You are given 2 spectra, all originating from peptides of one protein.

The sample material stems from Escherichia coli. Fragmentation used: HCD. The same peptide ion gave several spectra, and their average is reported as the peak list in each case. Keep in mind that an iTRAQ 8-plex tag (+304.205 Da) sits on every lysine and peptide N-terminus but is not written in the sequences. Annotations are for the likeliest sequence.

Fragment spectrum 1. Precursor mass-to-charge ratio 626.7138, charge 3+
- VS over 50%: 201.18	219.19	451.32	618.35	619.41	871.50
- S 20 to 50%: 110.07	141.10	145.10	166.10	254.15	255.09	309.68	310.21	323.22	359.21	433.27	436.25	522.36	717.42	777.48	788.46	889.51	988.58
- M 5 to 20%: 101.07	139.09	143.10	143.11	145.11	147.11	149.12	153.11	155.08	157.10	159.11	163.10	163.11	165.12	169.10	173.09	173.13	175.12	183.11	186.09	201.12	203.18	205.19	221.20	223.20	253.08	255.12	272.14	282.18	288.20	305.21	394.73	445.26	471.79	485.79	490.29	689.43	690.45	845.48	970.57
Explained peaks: 451.32 (y_1 +K); 522.36 (y_2 +A); 619.41 (y_3 +P); 310.21 (y_3++); 690.45 (y_4 +A); 777.48 (y_5 +S); 433.27 (b_1 +Q); 490.29 (b_2 +G); 618.35 (b_3 +Q); 717.42 (b_4 +V); 788.46 (b_5 +A); 889.51 (b_6 +T); 988.58 (b_7 +V); 871.50 (b_6-H2O); 970.57 (b_7-H2O); 689.43 (a_4); 141.10 (internal AP-CO); 145.10 (internal AT-CO); 155.08 (internal AT-H2O); 169.10 (internal AP); 173.09 (internal AT); 173.13 (internal TV-CO); 183.11 (internal TV-H2O); 186.09 (internal GQ); 201.12 (internal TV); 101.07 (imm(Q)); 305.21 (cleaved tag)
Matches:
  QGQVATVLSAPAK (prob. 0.99)

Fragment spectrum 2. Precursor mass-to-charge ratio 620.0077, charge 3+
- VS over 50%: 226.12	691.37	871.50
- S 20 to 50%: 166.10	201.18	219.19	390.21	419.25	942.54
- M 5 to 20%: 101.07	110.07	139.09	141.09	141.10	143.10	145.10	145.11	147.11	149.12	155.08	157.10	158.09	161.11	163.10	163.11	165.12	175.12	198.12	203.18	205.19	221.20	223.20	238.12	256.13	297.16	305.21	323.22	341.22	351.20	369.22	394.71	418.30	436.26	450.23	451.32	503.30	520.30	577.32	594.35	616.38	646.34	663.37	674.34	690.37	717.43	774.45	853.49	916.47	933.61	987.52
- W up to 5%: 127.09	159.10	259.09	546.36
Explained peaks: 175.12 (y_1 +R); 390.21 (y_4 +GAS); 503.30 (y_5 +I); 616.38 (y_6 +L); 717.43 (y_7 +T); 774.45 (y_8 +G); 871.50 (y_9 +P); 436.26 (y_9++); 942.54 (y_10 +A); 419.25 (b_1 +N); 520.30 (b_2 +T); 577.32 (b_3 +G); 691.37 (b_4 +N); 987.52 (b_7 +PQA); 158.09 (y_1-NH3); 853.49 (y_9-H2O); 674.34 (b_4-NH3); 663.37 (a_4); 127.09 (internal PG-CO); 155.08 (internal PG); 198.12 (internal PQ-CO); 226.12 (internal PQ); 238.12 (internal PGT-H2O); 256.13 (internal PGT); 297.16 (internal PQA); 369.22 (internal PGTL); 101.07 (imm(Q)); 305.21 (cleaved tag)
Matches:
  NTGNPQAPGTLIGASR (prob. 0.99)

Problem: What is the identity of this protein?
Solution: Bifunctional aspartokinase/homoserine dehydrogenase 1 (thrA, P00561).

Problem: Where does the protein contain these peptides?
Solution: QGQVATVLSAPAK (30-42), NTGNPQAPGTLIGASR (284-299).

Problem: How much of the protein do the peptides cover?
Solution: 29/820 residues (4%).